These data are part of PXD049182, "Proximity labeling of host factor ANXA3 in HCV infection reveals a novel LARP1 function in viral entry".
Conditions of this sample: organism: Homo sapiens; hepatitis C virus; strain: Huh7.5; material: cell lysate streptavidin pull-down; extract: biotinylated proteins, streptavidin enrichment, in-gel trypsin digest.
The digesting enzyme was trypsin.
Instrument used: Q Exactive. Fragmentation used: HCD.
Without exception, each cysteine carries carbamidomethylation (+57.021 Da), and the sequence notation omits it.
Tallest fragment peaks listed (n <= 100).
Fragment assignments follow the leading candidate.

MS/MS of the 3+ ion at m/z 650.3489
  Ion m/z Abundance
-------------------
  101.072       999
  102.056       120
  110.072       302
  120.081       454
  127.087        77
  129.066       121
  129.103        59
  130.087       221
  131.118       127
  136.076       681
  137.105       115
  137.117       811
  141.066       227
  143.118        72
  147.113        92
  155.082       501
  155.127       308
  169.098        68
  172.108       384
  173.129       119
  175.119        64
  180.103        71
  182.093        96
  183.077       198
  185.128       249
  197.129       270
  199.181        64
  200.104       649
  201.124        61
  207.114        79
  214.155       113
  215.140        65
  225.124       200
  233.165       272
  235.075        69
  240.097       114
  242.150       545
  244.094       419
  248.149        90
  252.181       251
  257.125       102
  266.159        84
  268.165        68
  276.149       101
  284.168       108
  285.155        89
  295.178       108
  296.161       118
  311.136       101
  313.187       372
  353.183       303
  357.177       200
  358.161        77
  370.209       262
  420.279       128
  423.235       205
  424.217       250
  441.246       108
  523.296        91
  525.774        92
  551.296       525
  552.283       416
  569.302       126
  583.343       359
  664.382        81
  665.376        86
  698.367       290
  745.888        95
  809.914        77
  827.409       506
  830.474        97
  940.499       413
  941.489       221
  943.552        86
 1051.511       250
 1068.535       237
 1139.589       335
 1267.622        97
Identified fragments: 155.127 [y1 +K(+8)], 284.168 [y2 +E], 420.279 [y3 +K(+8)], 583.343 [y4 +Y], 698.367 [y5 +D], 827.409 [y6 +E], 940.499 [y7 +L], 1139.589 [y9 +AQ], 200.104 [b2 +QA], 313.187 [b3 +L], 441.246 [b4 +Q], 569.302 [b5 +Q], 137.117 [y1-H2O], 266.159 [y2-H2O], 1051.511 [y8-NH3], 525.774 [y8-H2O++], 745.888 [y12-H2O++], 809.914 [y13-H2O++], 182.093 [b2-H2O], 183.077 [b2-NH3], 295.178 [b3-H2O], 296.161 [b3-NH3], 423.235 [b4-H2O], 424.217 [b4-NH3], 551.296 [b5-H2O], 552.283 [b5-NH3], 664.382 [b6-H2O], 101.072 [a1], 172.108 [a2], 185.128 [internal AL], 214.155 [internal LQ-CO], 242.150 [internal LQ], 257.125 [internal QQ], 358.161 [internal LED], 370.209 [internal LQQ], 102.056 [Imm-E], 136.076 [Imm-Y]
Best candidate: QALQQLQAQLEDYK(+8)EK(+8) (confident, 99%)
Chemical formula: C72[13C]12H137N19[15N]4O29; Theoretical neutral mass: 1948.0237 Da; Matched intensity: 62%; Bonds covered: 12 of 15; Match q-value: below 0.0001